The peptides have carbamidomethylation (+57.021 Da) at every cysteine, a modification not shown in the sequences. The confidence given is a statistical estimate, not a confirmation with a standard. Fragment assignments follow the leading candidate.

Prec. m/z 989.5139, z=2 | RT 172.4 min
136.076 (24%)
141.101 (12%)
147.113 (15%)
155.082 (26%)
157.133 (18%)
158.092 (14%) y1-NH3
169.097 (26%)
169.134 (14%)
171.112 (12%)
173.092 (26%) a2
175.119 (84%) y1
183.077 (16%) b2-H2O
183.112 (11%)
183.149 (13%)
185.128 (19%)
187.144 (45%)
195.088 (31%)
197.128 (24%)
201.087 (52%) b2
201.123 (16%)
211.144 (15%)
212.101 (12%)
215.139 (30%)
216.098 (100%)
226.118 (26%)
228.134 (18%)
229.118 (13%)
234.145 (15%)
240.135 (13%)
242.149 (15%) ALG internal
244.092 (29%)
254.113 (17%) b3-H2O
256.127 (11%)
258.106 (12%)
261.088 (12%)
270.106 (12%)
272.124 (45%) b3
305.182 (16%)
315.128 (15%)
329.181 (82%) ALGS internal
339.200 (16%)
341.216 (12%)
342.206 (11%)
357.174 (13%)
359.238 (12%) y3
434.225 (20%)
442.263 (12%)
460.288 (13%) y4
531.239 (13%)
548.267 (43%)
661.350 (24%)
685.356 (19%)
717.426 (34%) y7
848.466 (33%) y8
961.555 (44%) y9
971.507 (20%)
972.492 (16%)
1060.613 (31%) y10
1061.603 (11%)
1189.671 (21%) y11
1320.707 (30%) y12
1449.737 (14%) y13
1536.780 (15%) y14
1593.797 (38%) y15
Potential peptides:
1. EAALGSEMEVLMGSITALR - 0.99
Mods: none
Elemental formula: C83H144N22O29S2
Calculated mass: 1976.9911 Da
Error: +11.2 ppm
Intensity explained: 42%
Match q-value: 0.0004
Order not fixed by the main ion series: E1-A2, G13-I15, A17-L18

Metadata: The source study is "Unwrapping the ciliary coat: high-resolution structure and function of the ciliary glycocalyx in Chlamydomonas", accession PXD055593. Organism: Chlamydomonas reinhardtii. Sample details: strain: M32; genotype: wild type; material: isolated cilia. Protease used: trypsin. Instrument and fragmentation method: Q Exactive HF, HCD.